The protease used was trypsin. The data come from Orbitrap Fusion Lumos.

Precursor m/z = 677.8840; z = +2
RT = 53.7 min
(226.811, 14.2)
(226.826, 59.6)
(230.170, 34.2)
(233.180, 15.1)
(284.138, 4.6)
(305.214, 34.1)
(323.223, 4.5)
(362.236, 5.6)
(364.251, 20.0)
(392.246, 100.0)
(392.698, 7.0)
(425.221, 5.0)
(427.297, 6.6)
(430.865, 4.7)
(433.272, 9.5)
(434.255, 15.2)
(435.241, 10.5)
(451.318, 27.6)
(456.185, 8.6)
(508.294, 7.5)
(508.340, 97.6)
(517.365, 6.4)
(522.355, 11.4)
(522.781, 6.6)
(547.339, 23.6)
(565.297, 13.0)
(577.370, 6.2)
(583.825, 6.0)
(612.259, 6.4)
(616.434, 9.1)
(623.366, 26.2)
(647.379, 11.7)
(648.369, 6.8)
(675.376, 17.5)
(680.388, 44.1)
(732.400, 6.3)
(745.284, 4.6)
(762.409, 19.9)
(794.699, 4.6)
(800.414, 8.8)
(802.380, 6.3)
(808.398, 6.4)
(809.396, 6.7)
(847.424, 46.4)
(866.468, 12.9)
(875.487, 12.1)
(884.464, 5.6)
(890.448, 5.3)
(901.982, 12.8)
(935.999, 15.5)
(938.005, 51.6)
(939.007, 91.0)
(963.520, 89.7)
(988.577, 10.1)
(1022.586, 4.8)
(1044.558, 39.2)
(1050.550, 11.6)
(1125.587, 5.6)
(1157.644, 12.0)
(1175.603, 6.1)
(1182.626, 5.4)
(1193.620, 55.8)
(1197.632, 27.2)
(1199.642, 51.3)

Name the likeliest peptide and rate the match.
(+304.21)-SPWGN(+0.98)GK(+304.21) (confidence 99%)

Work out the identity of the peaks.
whole tag at 305.214, a1 at 364.251, b1 at 392.246, y5-NH3++ at 425.221, y1 at 451.318, internal PWGN(+0.98) at 456.185, y2 at 508.340, y3 at 623.366, a3 at 647.379, b3 at 675.376, y4 at 680.388, b4 at 732.400, b5 at 847.424, y5 at 866.468, y6 at 963.520